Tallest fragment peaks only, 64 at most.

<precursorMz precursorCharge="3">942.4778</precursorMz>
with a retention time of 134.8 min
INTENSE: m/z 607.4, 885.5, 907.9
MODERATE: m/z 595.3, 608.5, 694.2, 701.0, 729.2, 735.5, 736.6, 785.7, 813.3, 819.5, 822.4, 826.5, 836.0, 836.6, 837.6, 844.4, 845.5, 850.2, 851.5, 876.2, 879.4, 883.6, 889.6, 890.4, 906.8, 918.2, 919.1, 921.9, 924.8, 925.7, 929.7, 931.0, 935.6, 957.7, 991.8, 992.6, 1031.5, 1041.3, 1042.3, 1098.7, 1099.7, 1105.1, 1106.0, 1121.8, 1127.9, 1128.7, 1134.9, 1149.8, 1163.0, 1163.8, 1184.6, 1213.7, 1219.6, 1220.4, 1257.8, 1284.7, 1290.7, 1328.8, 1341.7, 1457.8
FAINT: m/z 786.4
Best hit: [Carbamidomethyl]-DSEIDKVLGLELGADDYVTKPFSTR
Confidence: weak
Lower-ranked matches: DSE[Carbamidomethyl]IDKVLGLELGADDYVTKPFSTR (very weak); D[Carbamidomethyl]SEIDKVLGLELGADDYVTKPFSTR (very weak)
The peaks do not settle the modification site.
Neutral mass: 2824.412 Da
Assignments for the leading candidate:
y5	607.4
y5 13C	608.5
y13++	729.2
y6	735.5
y14++	785.7
y7-NH3	819.5
y7	836.6
y7 13C	837.6
b7	844.4
b7 13C	845.5
y15++	850.2
y24+++	885.5
y16++	906.8
y8	935.6
b8	957.7
y18++	991.8
y19++	1041.3
y9	1098.7
a10	1099.7
y20++	1105.1
b21-H2O++	1149.8
y21++	1163.0
y10	1213.7
y11	1328.8

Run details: Taxon: Staphylococcus aureus subsp. aureus str. Newman. Conditions of this sample: strain: Newman; material: cells; medium: chemically defined medium without methionine; treatment: methionine addition after methionine deprivation; dose: 10 mM methionine; time: 240 min after methionine addition; method: Orbitrap Elite, label-free. The proteins underwent trypsin digestion. Frag. method: CID. Fragment masses are of low resolution, good to about 0.5 m/z.